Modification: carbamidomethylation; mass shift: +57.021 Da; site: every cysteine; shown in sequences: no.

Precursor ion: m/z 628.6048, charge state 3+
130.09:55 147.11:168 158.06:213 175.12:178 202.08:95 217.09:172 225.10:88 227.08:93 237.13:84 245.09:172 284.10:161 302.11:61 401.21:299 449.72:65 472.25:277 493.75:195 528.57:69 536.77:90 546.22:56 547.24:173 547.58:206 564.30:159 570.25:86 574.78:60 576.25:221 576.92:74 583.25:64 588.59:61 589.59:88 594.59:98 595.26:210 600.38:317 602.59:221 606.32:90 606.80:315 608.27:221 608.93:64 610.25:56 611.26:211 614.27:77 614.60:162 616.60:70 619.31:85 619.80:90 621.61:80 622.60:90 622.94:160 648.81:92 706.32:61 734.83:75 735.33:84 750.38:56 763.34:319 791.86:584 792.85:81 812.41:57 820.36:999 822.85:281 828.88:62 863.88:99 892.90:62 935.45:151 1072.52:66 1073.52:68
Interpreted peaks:
y1 +R	175.12
y3 +PE	401.21
y6 +SYV	750.38
y9 +GGA	935.45
y10 +H	1072.52
y10++	536.77
y12++ +SH	648.81
y13++ +D	706.32
y14++ +G	734.83
y15++ +G	763.34
y16++ +G	791.86
y17++ +G	820.36
y17+++	547.24
y18++ +S	863.88
y18+++	576.25
y19+++ +G	595.26
b2 +(carb)-GG	158.06
b3 +S	245.09
b4 +G	302.11
b3-H2O	227.08
b4-H2O	284.10
a3	217.09
parent-H2O+++	622.60
parent-NH3+++	622.94
internal GSG	202.08
internal SH	225.10
y17+++ isotope	547.58
y14++ isotope	735.33
y10 isotope	1073.52
Rank 1: (carb)-GGSGGGGDSHHGGASYVPER (prob. 0.99)
Elemental formula: C75H110N28O30
Error: -0.9 ppm
Explained intensity: 56%
Bonds covered: 13 of 19
Measured neutral mass: 1882.793 Da
Residues the ladder does not order: S9-H10, G12-A14, S15-V17, P18-E19

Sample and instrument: Organism(s): Homo sapiens. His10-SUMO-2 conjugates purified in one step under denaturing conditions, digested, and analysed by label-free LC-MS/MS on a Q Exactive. Recorded for this sample: strain: U2OS; treatment: hydroxyurea; time: 24 h; extract: His10-SUMO-2 conjugate purification (denaturing). Protease for the digest: trypsin. Frag. method: HCD.